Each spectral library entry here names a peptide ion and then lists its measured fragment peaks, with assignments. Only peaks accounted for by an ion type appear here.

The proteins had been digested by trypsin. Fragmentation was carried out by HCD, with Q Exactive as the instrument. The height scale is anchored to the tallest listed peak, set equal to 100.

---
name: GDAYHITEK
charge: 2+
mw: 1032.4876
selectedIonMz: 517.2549
peak_list:
  - [110.072, 56, "imm. H"]
  - [129.102, 100, "y1-H2O"]
  - [130.087, 54, "y1-NH3"]
  - [136.076, 88, "imm. Y"]
  - [145.061, 18, "a2"]
  - [147.113, 70, "y1"]
  - [173.056, 33, "b2"]
  - [216.099, 10, "a3"]
  - [223.155, 17, "internal HI-CO"]
  - [244.093, 42, "b3"]
  - [251.150, 29, "internal HI"]
  - [258.148, 21, "y2-H2O"]
  - [276.156, 18, "y2"]
  - [301.130, 21, "internal YH"]
  - [314.176, 33, "y5(2+)"]
  - [372.165, 21, "internal AYH"]
  - [377.203, 62, "y3"]
  - [395.708, 20, "y6(2+)"]
  - [414.212, 17, "internal YHI"]
  - [431.227, 28, "y7(2+)"]
  - [485.254, 9, "internal AYHI"]
  - [488.741, 16, "y8(2+)"]
  - [490.289, 40, "y4"]
  - [544.214, 28, "b5"]
  - [609.337, 10, "y5-H2O"]
  - [627.346, 64, "y5"]
  - [657.298, 18, "b6"]
  - [790.411, 32, "y6"]
  - [861.440, 14, "y7"]
Match probability: 99%

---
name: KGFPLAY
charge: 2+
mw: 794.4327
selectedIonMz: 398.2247
peak_list:
  - [120.081, 16, "imm. F"]
  - [136.076, 74, "imm. Y"]
  - [182.081, 100, "y1"]
  - [183.149, 10, "internal PL-CO"]
  - [211.144, 11, "internal PL"]
  - [253.119, 17, "y2"]
  - [282.181, 13, "internal PLA"]
  - [302.152, 5, "internal GFP"]
  - [315.182, 8, "b3-H2O"]
  - [333.192, 21, "b3"]
  - [412.233, 4, "b4-H2O"]
  - [430.246, 17, "b4"]
  - [515.334, 10, "a5"]
  - [543.329, 30, "b5"]
  - [586.371, 9, "a6"]
  - [614.365, 21, "b6"]
Match probability: 90%

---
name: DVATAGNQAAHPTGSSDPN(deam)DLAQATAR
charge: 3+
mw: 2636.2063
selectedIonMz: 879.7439
peak_list:
  - [110.072, 11, "imm. H"]
  - [145.097, 10, "internal AT-CO"]
  - [155.081, 9, "internal AT-H2O"]
  - [173.092, 20, "internal AT"]
  - [175.119, 8, "y1"]
  - [187.108, 97, "a2"]
  - [215.103, 86, "b2"]
  - [244.129, 10, "internal ATA"]
  - [286.139, 30, "b3"]
  - [369.177, 32, "b4-H2O"]
  - [387.190, 14, "b4"]
  - [418.240, 8, "y4"]
  - [440.214, 13, "b5-H2O"]
  - [529.268, 57, "y10(2+)"]
  - [545.220, 10, "internal PTGSSD"]
  - [546.294, 10, "y5"]
  - [617.337, 15, "y6"]
  - [730.422, 26, "y7"]
  - [845.451, 30, "y8"]
  - [869.900, 10, "y17(2+)"]
  - [960.468, 19, "y9"]
  - [1057.527, 100, "y10"]
  - [1081.977, 9, "y22-NH3(2+)"]
  - [1090.503, 32, "y22(2+)"]
  - [1126.016, 22, "y23(2+)"]
  - [1176.535, 18, "y24(2+)"]
  - [1212.056, 15, "y25(2+)"]
  - [1601.747, 37, "y16"]
Match probability: 98%

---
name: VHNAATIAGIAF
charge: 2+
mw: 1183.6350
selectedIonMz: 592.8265
peak_list:
  - [110.072, 22, "imm. H"]
  - [120.081, 46, "imm. F"]
  - [143.118, 12, "internal GI-CO"]
  - [166.086, 87, "y1"]
  - [171.113, 10, "internal GI"]
  - [185.129, 10, "internal IA"]
  - [237.122, 50, "y2"]
  - [242.150, 12, "internal IAG"]
  - [345.187, 7, "b7-H2O(2+)"]
  - [351.180, 8, "b3"]
  - [354.196, 7, "b7(2+)"]
  - [380.710, 7, "b8-H2O(2+)"]
  - [389.713, 14, "b8(2+)"]
  - [422.215, 8, "b4"]
  - [493.251, 14, "b5"]
  - [689.369, 21, "b7-H2O"]
  - [707.379, 20, "b7"]
  - [778.418, 17, "b8"]
  - [817.435, 19, "b9-H2O"]
  - [818.416, 12, "b9-NH3"]
  - [835.443, 100, "b9"]
  - [948.521, 10, "b10"]
Match probability: 99%